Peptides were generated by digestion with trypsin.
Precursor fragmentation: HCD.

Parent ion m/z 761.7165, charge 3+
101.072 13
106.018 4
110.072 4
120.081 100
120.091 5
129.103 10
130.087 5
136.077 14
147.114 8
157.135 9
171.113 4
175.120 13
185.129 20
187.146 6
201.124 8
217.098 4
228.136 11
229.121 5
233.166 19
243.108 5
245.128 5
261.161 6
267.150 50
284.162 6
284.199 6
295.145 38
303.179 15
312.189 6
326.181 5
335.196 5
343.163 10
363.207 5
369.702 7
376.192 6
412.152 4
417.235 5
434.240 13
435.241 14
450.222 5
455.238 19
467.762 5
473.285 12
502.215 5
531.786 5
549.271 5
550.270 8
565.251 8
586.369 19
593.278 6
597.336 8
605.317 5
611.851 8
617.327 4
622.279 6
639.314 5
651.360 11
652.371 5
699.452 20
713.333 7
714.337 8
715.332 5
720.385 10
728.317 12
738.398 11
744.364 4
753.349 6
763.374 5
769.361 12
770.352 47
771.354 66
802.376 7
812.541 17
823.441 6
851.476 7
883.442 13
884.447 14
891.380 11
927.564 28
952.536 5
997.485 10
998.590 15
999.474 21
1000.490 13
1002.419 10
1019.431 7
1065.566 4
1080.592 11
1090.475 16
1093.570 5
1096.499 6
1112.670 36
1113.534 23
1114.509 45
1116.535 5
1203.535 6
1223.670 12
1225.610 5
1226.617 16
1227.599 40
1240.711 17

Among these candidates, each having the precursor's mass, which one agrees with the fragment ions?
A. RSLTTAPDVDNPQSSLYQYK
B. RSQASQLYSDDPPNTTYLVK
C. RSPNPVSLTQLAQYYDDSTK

C fits best. How many b and y ions match? 2 for A, 2 for B and 18 for C.

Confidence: 99%
Interpreted peaks:
m/z 455.238: b4
m/z 1090.475: y9
m/z 136.077: Y immonium
m/z 101.072: Q immonium
m/z 728.317: y6
m/z 1080.592: b10
m/z 738.398: b7
m/z 651.360: b6
m/z 891.380: y7
m/z 129.103: y1-18
m/z 1002.419: y8-17
m/z 720.385: b7-18
m/z 147.114: y1
m/z 565.251: y5
m/z 597.336: b11^2
m/z 1019.431: y8
m/z 369.702: b7^2
m/z 851.476: b8
m/z 1203.535: y10
m/z 593.278: y10-18^2
m/z 335.196: y3
m/z 531.786: b10-18^2
m/z 326.181: b6^2
m/z 130.087: y1-17
m/z 467.762: b9-18^2
m/z 417.235: b8-18^2
m/z 450.222: y4
m/z 952.536: b9
m/z 217.098: y4-17^2